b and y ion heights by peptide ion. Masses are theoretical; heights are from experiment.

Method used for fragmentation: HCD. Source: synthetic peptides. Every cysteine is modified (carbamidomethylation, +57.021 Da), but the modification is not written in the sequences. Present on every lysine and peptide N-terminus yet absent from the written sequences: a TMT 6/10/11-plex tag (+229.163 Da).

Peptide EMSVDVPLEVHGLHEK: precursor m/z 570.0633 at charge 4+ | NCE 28
321.692 / 2.0 "y3++"
359.213 / 1.0 "b1"
376.276 / 3.0 "y1"
406.745 / 2.0 "y5++"
463.268 / 88.0 "y10+++"
475.274 / 9.0 "y6++"
490.253 / 3.0 "b2"
496.291 / 4.0 "y11+++"
505.318 / 3.0 "y2"
524.809 / 8.0 "y7++"
577.285 / 11.0 "b3"
589.330 / 18.0 "y8++"
642.377 / 4.0 "y3"
645.872 / 19.0 "y9++"
676.354 / 6.0 "b4"
694.398 / 100.0 "y10++"
743.933 / 2.0 "y11++"
791.381 / 49.0 "b5"
801.446 / 5.0 "y12++"
812.483 / 4.0 "y5"
890.449 / 19.0 "b6"
949.542 / 2.0 "y6"

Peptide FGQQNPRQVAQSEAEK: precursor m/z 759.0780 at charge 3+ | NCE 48
376.276 / 100.0 "y1"
377.239 / 55.0 "b1"
434.260 / 59.0 "b2"
496.267 / 5.0 "y7++"
505.318 / 33.0 "y2"
529.291 / 12.0 "b7++"
562.319 / 82.0 "b3"
576.355 / 38.0 "y3"
593.320 / 8.0 "b8++"
678.373 / 5.0 "b10++"
690.377 / 61.0 "b4"
705.398 / 13.0 "y4"
742.402 / 7.0 "b11++"
792.430 / 22.0 "y5"
793.428 / 9.0 "y12++"
804.420 / 83.0 "b5"
901.473 / 9.0 "b6"
920.489 / 8.0 "y6"
991.526 / 8.0 "y7"
1057.574 / 4.0 "b7"
1090.594 / 5.0 "y8"

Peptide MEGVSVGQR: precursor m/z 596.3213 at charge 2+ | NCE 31
175.119 / 54.0 "y1"
361.211 / 45.0 "b1"
459.267 / 12.0 "y4"
490.253 / 40.0 "b2"
546.299 / 15.0 "y5"
547.275 / 22.0 "b3"
646.343 / 53.0 "b4"
702.389 / 63.0 "y7"
733.375 / 100.0 "b5"
831.432 / 61.0 "y8"
832.444 / 89.0 "b6"
889.465 / 43.0 "b7"
1017.524 / 52.0 "b8"

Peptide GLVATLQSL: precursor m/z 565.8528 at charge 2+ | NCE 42
132.102 / 25.0 "y1"
219.134 / 24.0 "y2"
287.192 / 12.0 "b1"
400.276 / 47.0 "b2"
499.344 / 79.0 "b3"
570.381 / 97.0 "b4"
671.429 / 100.0 "b5"
784.513 / 12.0 "b6"
912.572 / 4.0 "b7"